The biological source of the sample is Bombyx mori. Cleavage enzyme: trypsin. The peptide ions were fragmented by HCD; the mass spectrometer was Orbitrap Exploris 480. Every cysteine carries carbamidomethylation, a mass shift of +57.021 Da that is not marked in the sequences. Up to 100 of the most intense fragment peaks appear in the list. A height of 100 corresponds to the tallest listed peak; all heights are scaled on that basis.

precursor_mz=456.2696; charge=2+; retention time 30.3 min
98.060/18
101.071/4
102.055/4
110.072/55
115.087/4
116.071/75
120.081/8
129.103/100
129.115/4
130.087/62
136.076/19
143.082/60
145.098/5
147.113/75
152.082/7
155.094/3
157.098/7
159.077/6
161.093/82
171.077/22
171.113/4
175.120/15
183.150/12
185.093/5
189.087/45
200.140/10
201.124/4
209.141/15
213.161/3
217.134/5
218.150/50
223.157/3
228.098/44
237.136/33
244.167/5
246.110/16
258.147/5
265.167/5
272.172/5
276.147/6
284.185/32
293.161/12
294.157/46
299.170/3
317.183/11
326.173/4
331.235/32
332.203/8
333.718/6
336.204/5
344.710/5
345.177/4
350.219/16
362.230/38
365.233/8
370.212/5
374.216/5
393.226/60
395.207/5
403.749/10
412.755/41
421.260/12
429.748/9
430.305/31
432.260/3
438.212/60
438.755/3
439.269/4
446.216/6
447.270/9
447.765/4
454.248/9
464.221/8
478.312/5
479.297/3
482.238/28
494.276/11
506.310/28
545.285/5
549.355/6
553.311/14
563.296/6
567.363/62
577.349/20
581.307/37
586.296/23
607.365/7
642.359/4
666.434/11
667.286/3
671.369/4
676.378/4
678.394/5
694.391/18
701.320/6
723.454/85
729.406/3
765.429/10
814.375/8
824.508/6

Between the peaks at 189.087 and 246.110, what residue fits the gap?
Gap: 57.023 | Match: glycine (G) | Residue mass: 57.021

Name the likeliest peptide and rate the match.
STGVHVIAK 99%

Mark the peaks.
129.103: y(1)-18; 723.454: y(7); 161.093: a(2); 147.113: y(1); 567.363: y(5); 130.087: y(1)-17; 393.226: int(GVHV); 110.072: immonium H; 218.150: y(2); 294.157: int(GVH); 189.087: b(2); 228.098: b(3)-18; 412.755: y(8)^2; 362.230: y(7)^2; 581.307: b(6); 237.136: int(VH); 331.235: y(3); 284.185: y(5)^2; 430.305: y(4); 482.238: b(5); 171.077: b(2)-18; 694.391: b(7); 246.110: b(3); 350.219: int(HVI); 209.141: int(VH-28); 553.311: a(6); 421.260: int(HVIA); 317.183: a(4); 666.434: y(6); 765.429: b(8); 200.140: y(2)-18; 403.749: y(8)-18^2; 447.270: precursor-18^2; 157.098: int(GV); 824.508: y(8); 159.077: int(TG); 563.296: b(6)-18; 333.718: y(6)^2; 336.204: int(VHV); 374.216: b(8)-18^2; 395.207: int(TGVH); 258.147: int(TGV); 201.124: y(2)-17; 676.378: b(7)-18; 345.177: b(4); 213.161: int(VI)

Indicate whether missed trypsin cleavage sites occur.
None.